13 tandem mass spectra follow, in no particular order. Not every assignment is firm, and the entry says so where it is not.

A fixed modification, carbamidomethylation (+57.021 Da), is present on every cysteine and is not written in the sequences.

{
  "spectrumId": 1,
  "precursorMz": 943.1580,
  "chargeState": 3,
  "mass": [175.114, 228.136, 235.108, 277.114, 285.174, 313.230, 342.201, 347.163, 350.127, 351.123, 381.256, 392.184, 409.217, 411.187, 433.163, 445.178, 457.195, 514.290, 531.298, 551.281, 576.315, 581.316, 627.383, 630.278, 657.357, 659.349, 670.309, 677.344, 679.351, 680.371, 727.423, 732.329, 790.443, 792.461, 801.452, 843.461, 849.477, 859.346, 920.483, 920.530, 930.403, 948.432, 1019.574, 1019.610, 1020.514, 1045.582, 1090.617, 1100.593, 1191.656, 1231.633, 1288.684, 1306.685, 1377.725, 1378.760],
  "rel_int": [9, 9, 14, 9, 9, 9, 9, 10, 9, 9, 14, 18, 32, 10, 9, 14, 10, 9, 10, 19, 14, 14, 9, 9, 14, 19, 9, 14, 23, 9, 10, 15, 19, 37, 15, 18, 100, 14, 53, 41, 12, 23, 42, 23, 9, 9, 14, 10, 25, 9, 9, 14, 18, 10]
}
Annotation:
m/z 228.14: int(VAG)
m/z 235.11: b2
m/z 392.18: int(YDL)
m/z 409.22: y3
m/z 576.32: b5
m/z 659.35: b6-H2O
m/z 677.34: b6
m/z 679.35: y6
m/z 680.37: y14-H2O++
m/z 790.44: b7
m/z 843.46: b8-H2O
m/z 849.48: y8
m/z 920.48: y9
m/z 1019.57: y10
m/z 1090.62: y11
m/z 1191.66: y12
m/z 1288.68: y13-H2O
m/z 1306.69: y13
m/z 1377.73: y14
Match: AYDLLTLAQGEFQADTAVAGLQAAYAR
Conf.: 90%
Runners-up: none found
Modified residues: none; Formula: C126H195N33O41; Share of listed intensity explained: 50%; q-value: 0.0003; Source protein: 2,3-bisphosphoglycerate-independent phosphoglycerate mutase (gpmI, Q8XDE9); Organism: Escherichia coli; Measured neutral mass: 2826.452 Da

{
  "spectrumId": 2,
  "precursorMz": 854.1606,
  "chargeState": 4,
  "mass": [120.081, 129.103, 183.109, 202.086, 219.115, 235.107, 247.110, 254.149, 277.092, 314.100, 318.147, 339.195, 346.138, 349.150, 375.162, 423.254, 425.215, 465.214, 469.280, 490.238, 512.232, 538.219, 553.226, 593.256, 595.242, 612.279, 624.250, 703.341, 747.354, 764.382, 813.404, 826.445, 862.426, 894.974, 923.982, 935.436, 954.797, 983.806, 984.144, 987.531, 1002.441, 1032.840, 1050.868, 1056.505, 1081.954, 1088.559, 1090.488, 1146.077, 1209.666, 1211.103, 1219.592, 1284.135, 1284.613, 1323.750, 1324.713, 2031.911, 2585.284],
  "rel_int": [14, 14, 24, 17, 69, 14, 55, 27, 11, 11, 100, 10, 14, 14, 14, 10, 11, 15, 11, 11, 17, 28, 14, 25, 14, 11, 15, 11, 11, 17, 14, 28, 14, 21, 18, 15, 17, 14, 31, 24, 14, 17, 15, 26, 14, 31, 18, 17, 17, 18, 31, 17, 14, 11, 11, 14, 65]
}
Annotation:
m/z 120.08: imm. F
m/z 129.10: y1-H2O
m/z 219.12: a2
m/z 235.11: int(FS)
m/z 247.11: b2
m/z 254.15: b3-CH4SO
m/z 318.15: b3
m/z 349.15: int(FSN)
m/z 423.25: y3
m/z 465.21: b4
m/z 764.38: y20+++
m/z 813.40: y21+++
m/z 826.45: y14++
m/z 862.43: y22+++
m/z 894.97: y15++
m/z 954.80: y24+++
m/z 983.81: y25+++
m/z 984.14: y25+++ M+1
m/z 1032.84: y26+++
m/z 1056.51: y27+++
m/z 1088.56: y19++
m/z 1146.08: y20++
m/z 1211.10: y21-NH3++
m/z 1219.59: y21++
m/z 1284.14: y22-H2O++
m/z 1284.61: y22-NH3++
m/z 2585.28: y22
Match: M[+15.9949]VAFSNYFFDTTQGHSQINGCTVRNVYIK
Conf.: 90%
Runners-up: none found
Modified residues: oxidation on M1; Formula: C151H225N41O46S2; Share of listed intensity explained: 62%; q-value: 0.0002; Source protein: Tryptophanase (tnaA, Q8XB34); Organism: Escherichia coli; Measured neutral mass: 3412.613 Da

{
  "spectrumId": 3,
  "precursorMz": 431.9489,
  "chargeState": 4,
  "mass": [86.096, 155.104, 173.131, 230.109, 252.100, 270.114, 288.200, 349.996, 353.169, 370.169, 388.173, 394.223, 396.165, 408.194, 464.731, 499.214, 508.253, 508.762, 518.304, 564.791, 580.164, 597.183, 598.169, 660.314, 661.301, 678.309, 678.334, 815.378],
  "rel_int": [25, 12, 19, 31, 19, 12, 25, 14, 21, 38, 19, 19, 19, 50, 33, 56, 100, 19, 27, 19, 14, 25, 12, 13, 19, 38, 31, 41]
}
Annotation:
m/z 86.10: imm. L/I
m/z 230.11: b2
m/z 288.20: y2
m/z 370.17: b4-H3PO4
m/z 408.19: y6++
m/z 464.73: y7++
m/z 499.21: b5-H3PO4
m/z 508.25: y8++
m/z 564.79: y9++
m/z 580.16: b5-NH3
m/z 597.18: b5
m/z 660.31: y5-H2O
m/z 661.30: y5-NH3
m/z 678.33: y5
m/z 815.38: y6
Match: TQT[+79.9663]GELSIHCTELR
Conf.: 75%
Runners-up: T[+79.9663]QTGELSIHCTELR 20%
These differ only in where the modification sits.
Source protein: Lysine--tRNA ligase, heat inducible (lysU, P0A8N6); Organism: Escherichia coli; Measured neutral mass: 1723.766 Da

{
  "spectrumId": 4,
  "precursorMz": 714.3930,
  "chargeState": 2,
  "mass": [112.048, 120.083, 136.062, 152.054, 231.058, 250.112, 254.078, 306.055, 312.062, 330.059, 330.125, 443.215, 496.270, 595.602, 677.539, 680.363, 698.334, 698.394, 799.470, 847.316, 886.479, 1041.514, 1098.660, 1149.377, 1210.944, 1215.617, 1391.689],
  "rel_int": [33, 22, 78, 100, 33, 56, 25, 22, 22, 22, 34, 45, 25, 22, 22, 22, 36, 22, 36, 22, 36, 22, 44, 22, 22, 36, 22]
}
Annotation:
m/z 231.06: b2
m/z 330.13: b3
m/z 443.22: b4
m/z 799.47: y7
m/z 1098.66: y10
Match: DDVIVSPQTVQVK
Conf.: 90%
Runners-up: none found
Modified residues: none; Formula: C62H106N16O22; Share of listed intensity explained: 21%; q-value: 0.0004; Source protein: Uncharacterized protein YggN (yggN, P0ADT1); Organism: Escherichia coli; Measured neutral mass: 1426.771 Da

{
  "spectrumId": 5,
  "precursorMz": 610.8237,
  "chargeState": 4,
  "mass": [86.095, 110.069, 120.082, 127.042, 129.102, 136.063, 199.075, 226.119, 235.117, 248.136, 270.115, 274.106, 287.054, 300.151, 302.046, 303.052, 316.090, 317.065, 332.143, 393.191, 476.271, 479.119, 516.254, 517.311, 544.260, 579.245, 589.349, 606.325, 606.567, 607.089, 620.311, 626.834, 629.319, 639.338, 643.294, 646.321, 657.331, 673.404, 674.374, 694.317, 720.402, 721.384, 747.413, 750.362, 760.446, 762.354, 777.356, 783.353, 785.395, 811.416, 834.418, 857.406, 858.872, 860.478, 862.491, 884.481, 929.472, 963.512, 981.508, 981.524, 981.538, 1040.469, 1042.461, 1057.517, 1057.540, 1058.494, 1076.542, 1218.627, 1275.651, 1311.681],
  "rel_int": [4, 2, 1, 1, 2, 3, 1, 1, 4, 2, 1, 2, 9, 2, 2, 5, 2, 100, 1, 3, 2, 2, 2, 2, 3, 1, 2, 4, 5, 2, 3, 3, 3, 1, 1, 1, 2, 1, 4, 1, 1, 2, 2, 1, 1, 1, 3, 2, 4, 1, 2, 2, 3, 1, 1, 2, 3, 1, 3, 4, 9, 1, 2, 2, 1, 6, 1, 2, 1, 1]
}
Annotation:
m/z 86.10: imm. L/I
m/z 110.07: imm. H
m/z 120.08: imm. F
m/z 129.10: y1-H2O
m/z 248.14: a2
m/z 274.11: int(SGE)
m/z 393.19: y3
m/z 544.26: b4-NH3
m/z 589.35: int(PHQLI)
m/z 606.33: p-H2O++++
m/z 606.57: p-NH3++++
m/z 626.83: y11++
m/z 629.32: b11-H2O++
m/z 657.33: b5-NH3
m/z 674.37: b5
m/z 721.38: b13-H2O++
m/z 747.41: y6
m/z 785.40: b6-NH3
m/z 811.42: y15-NH3++
m/z 884.48: y7
m/z 929.47: b8-NH3
m/z 963.51: y8-H2O
m/z 981.52: y8
m/z 1057.52: b9-H2O
m/z 1058.49: b9-NH3
m/z 1275.65: b11
Match: QFERIQSGELSAIPHQLIMDK
Conf.: 90%
Runners-up: none found
Modified residues: none; Formula: C107H174N30O33S; Share of listed intensity explained: 27%; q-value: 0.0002; Source protein: D-tagatose-1,6-bisphosphate aldolase subunit GatZ (gatZ, Q8X7H4); Organism: Escherichia coli; Measured neutral mass: 2439.266 Da

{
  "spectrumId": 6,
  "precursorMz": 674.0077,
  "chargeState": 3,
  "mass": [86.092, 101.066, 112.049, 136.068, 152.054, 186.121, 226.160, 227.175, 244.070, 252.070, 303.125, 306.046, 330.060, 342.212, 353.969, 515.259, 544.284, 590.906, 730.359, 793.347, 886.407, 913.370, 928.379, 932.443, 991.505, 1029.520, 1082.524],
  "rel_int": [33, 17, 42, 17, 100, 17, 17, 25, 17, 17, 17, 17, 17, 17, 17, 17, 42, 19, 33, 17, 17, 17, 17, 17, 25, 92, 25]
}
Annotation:
m/z 515.26: y9++
m/z 544.28: y5
m/z 730.36: y6
m/z 793.35: b6
m/z 932.44: y8
m/z 991.51: b8
m/z 1029.52: y9
Match: IDLYQCVVPTTWNASPR
Conf.: 90%
Runners-up: none found
Modified residues: only the fixed ones; Formula: C90H138N24O27S; Share of listed intensity explained: 34%; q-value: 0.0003; Source protein: Hydrogenase-1 large chain (hyaB, P0ACD8); Organism: Escherichia coli; Measured neutral mass: 2019.001 Da

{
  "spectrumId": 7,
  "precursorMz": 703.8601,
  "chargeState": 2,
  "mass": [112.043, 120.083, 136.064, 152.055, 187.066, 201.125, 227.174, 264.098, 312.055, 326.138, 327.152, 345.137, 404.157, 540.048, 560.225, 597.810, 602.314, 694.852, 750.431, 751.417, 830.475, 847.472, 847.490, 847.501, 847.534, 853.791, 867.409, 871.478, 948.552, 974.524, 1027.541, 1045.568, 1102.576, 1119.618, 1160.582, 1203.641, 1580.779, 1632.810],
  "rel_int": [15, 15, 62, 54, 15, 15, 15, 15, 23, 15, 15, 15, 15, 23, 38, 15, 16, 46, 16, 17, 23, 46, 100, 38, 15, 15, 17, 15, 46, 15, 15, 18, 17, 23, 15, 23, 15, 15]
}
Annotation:
m/z 120.08: imm. F
m/z 227.17: int(LI)
m/z 345.14: b4
m/z 560.23: b6
m/z 602.31: y11-NH3++
m/z 694.85: p-H2O++
m/z 750.43: y6
m/z 830.48: y7-NH3
m/z 847.49: y7
m/z 948.55: y8
m/z 1045.57: y9-NH3
m/z 1102.58: y10-NH3
m/z 1119.62: y10
m/z 1203.64: y11-NH3
Match: DATGNTPFMLIAR
Conf.: 90%
Runners-up: none found
Modified residues: none; Formula: C61H99N17O19S; Share of listed intensity explained: 44%; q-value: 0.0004; Source protein: Outer-membrane lipoprotein carrier protein (lolA, P61318); Organism: Escherichia coli; Measured neutral mass: 1405.706 Da

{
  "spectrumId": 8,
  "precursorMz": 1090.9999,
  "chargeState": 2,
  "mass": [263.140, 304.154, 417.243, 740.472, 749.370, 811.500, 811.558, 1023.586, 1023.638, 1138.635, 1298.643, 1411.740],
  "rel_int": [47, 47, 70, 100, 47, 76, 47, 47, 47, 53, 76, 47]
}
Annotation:
m/z 417.24: y3
m/z 740.47: y6
m/z 811.50: y7
m/z 1023.59: y9
m/z 1298.64: y11
m/z 1411.74: y12
Match: DVTT[+79.9663]GDTLCDPDAPIILER
Conf.: 50%
Runners-up: DVT[+79.9663]TGDTLCDPDAPIILER 35%; DVTTGDT[+79.9663]LCDPDAPIILER 5%
These differ only in where the modification sits.
Source protein: Elongation factor G (fusA, P0A6N0); Organism: Escherichia coli; Measured neutral mass: 2179.985 Da

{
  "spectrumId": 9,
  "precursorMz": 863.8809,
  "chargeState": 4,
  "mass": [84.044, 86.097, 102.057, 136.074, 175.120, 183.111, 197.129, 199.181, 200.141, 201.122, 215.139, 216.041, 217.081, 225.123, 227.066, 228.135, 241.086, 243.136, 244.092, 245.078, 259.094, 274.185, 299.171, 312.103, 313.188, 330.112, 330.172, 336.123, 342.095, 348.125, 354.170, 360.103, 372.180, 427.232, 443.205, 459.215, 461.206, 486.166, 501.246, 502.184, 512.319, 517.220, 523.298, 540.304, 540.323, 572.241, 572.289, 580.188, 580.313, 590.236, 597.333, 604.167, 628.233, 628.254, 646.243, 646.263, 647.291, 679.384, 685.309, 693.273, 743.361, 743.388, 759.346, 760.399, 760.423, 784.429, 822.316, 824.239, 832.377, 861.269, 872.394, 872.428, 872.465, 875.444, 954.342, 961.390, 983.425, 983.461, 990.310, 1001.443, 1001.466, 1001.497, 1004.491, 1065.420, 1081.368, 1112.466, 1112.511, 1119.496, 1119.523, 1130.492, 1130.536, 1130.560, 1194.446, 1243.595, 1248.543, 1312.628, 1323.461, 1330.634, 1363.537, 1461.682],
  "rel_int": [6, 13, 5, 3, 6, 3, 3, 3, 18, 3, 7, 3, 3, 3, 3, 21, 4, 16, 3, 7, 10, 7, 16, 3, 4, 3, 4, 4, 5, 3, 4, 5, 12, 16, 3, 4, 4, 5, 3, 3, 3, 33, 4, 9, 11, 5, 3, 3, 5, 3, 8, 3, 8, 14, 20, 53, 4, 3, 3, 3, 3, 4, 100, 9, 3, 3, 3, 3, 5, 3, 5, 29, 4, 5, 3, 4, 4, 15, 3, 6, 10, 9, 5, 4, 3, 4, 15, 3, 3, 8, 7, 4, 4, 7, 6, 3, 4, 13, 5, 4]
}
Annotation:
m/z 84.04: imm. E-H2O
m/z 86.10: imm. L/I
m/z 102.06: imm. E
m/z 136.07: imm. Y
m/z 175.12: y1
m/z 200.14: a2
m/z 201.12: int(SL)
m/z 215.14: int(EL-CO)
m/z 216.04: imm. Y(ph)
m/z 217.08: int(DE-CO)
m/z 225.12: int(EL-H2O)
m/z 227.07: int(DE-H2O)
m/z 228.14: b2
m/z 243.14: int(EL)
m/z 244.09: int(DQ)
m/z 245.08: int(DE)
m/z 259.09: int(EE)
m/z 274.19: y2
m/z 299.17: b3
m/z 313.19: int(IAQ)
m/z 330.11: int(EMS-H2O)
m/z 342.10: int(DED-H2O)
m/z 348.13: int(EMS)
m/z 354.17: int(EEL-H2O)
m/z 360.10: int(DED)
m/z 372.18: int(EEL)
m/z 427.23: b4
m/z 461.21: int(LEMS)
m/z 486.17: int(IEY[+79.9663])
m/z 501.25: y7++
m/z 512.32: a5
m/z 517.22: y3
m/z 523.30: b5-NH3
m/z 540.32: b5
m/z 580.31: b6-NH3
m/z 597.33: b6
m/z 628.25: y4-H2O
m/z 646.26: y4
m/z 743.36: b7-NH3
m/z 759.35: y5
m/z 760.40: b7
m/z 872.43: y6
m/z 983.46: y7-H2O
m/z 1001.47: y7
m/z 1112.51: y8-H2O
m/z 1119.50: b10
m/z 1243.60: y9
m/z 1248.54: b11
m/z 1312.63: y10-H2O
m/z 1330.63: y10
m/z 1461.68: y11
Match: NIAQLGYDEDEDQEELEMSLEEIIEY[+79.9663]VR
Conf.: 99%
Runners-up: none found
Modified residues: phosphorylation on Y26; Formula: C144H223N34O60PS; Share of listed intensity explained: 72%; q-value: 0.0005; Source protein: UPF0149 protein YgfB (ygfB, P0A8C6); Organism: Escherichia coli; Measured neutral mass: 3451.494 Da

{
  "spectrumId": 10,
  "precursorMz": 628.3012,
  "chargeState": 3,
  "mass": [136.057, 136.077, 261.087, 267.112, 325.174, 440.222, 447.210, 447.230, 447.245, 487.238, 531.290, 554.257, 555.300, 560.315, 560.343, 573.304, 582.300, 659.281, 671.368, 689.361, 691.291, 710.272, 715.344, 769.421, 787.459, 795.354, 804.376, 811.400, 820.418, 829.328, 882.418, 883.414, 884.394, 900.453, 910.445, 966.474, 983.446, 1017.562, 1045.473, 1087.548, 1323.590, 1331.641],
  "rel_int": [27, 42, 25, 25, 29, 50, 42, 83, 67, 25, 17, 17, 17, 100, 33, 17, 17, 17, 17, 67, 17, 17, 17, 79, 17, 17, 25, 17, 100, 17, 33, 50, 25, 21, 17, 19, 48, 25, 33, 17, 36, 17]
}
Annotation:
m/z 136.08: imm. Y
m/z 447.23: y4
m/z 487.24: b4
m/z 554.26: int(PNIDN)
m/z 560.32: y5
m/z 582.30: b5-H2O
m/z 689.36: y6
m/z 715.34: b6
m/z 804.38: y14++
m/z 882.42: b8-H2O
m/z 983.45: y8
m/z 1045.47: b9-H2O
m/z 1323.59: b11
Match: QFPNIDNAYMELGTNR
Conf.: 90%
Runners-up: none found
Modified residues: none; Formula: C81H123N23O27S; Share of listed intensity explained: 39%; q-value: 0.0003; Source protein: Glutamine-binding periplasmic protein (glnH, P0AEQ5); Organism: Escherichia coli; Measured neutral mass: 1881.882 Da

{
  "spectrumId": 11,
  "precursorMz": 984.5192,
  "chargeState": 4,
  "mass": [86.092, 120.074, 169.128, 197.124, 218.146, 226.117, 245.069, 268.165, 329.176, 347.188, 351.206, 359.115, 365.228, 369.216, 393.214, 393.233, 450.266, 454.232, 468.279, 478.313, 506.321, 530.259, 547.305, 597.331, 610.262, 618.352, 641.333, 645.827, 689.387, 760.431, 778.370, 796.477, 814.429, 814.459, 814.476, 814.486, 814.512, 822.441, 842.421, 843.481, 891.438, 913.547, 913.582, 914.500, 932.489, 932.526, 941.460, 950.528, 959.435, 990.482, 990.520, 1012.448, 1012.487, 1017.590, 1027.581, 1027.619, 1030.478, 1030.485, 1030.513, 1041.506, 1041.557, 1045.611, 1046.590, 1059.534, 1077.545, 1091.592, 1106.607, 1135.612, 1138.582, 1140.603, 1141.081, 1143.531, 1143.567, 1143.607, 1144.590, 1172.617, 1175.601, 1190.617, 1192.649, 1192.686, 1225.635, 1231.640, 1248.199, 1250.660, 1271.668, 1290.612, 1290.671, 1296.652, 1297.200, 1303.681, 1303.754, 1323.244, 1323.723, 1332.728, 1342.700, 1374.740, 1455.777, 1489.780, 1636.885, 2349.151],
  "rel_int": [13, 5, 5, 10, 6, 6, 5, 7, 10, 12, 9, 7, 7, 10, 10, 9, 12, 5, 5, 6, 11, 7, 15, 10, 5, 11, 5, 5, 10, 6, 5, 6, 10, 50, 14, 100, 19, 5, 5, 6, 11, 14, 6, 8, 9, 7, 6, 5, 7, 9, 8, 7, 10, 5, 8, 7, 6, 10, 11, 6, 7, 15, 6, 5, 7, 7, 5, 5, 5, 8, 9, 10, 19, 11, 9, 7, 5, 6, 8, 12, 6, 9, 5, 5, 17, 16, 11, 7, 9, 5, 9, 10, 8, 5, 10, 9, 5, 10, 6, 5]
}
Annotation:
m/z 218.15: y2
m/z 268.17: int(PVA)
m/z 329.18: y3-H2O
m/z 347.19: y3
m/z 365.23: a4
m/z 369.22: int(PVAT)
m/z 393.23: b4
m/z 478.31: a5
m/z 506.32: b5
m/z 547.31: y5
m/z 597.33: int(PVATVE)
m/z 618.35: y6
m/z 645.83: b13++
m/z 689.39: b8-H3PO4
m/z 796.48: y8-H2O
m/z 814.46: y8
m/z 913.55: y9
m/z 932.49: b11-H3PO4
m/z 959.44: b10
m/z 1012.45: b11-H2O
m/z 1027.58: y10
m/z 1030.48: b11
m/z 1091.59: b24-H3PO4++
m/z 1143.57: b12
m/z 1192.65: b13-H3PO4
m/z 1231.64: b26-H2O++
m/z 1248.20: b27-H3PO4++
m/z 1271.67: y12
m/z 1290.61: b13
m/z 1342.70: y13
m/z 1455.78: y14
m/z 2349.15: b25-H2O
Match: AIAHLGGS[+79.9663]ATAIFPAGGATGEHLVSLLADENVPVATVEAK
Conf.: 75%
Runners-up: AIAHLGGSAT[+79.9663]AIFPAGGATGEHLVSLLADENVPVATVEAK 15%
These differ only in where the modification sits.
Source protein: ATP-dependent 6-phosphofructokinase isozyme 2 (pfkB, P06999); Organism: Escherichia coli; Measured neutral mass: 3934.048 Da

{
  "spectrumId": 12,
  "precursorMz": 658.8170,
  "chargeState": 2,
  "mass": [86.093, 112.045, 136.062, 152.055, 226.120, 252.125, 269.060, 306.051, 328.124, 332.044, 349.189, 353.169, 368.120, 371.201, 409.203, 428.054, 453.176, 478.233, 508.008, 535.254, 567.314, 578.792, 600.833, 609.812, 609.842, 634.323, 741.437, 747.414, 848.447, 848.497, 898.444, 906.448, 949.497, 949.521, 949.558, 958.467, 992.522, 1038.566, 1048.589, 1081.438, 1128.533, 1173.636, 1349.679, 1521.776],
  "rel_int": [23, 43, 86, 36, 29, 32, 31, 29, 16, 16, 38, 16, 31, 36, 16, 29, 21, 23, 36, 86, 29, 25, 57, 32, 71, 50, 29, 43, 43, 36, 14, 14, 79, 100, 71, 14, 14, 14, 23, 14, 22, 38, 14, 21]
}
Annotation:
m/z 349.19: y3
m/z 368.12: b3
m/z 478.23: y4
m/z 535.25: y5
m/z 609.81: p-H3PO4++
m/z 634.32: y6
m/z 747.41: y7
m/z 848.45: y8
m/z 949.50: y9
m/z 1048.59: y10
Match: S[+79.9663]TVTTLVGEMAK
Conf.: 55%
Runners-up: ST[+79.9663]VTTLVGEMAK 40%
These differ only in where the modification sits.
Source protein: UDP-N-acetylmuramoylalanine--D-glutamate ligase (murD, Q8X9Y9); Organism: Escherichia coli; Measured neutral mass: 1315.619 Da

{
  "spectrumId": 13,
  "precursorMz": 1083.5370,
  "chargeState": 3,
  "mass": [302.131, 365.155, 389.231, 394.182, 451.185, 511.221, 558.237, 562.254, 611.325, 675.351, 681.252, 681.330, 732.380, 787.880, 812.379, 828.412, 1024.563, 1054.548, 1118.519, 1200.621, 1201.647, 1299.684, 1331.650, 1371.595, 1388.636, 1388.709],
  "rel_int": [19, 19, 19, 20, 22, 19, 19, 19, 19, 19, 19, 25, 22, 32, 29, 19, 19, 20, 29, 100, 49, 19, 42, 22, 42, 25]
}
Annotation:
m/z 302.13: b3
m/z 562.25: b5
m/z 675.35: b6
m/z 1118.52: b10
m/z 1200.62: y11
m/z 1299.68: y12
m/z 1371.60: b13-NH3
m/z 1388.64: b13
Match: TAEM[+15.9949]LLGEQENVGWIDFVPGENAETLIEK
Conf.: 90%
Runners-up: none found
Modified residues: oxidation on M4; Formula: C143H222N34O50S; Share of listed intensity explained: 38%; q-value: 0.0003; Source protein: PTS system mannose-specific EIIAB component (manX, P69799); Organism: Escherichia coli; Measured neutral mass: 3247.589 Da

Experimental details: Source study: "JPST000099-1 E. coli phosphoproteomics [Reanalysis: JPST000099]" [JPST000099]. Sample source (organism): Escherichia coli. Digest: trypsin. MS instrument: TripleTOF 5600.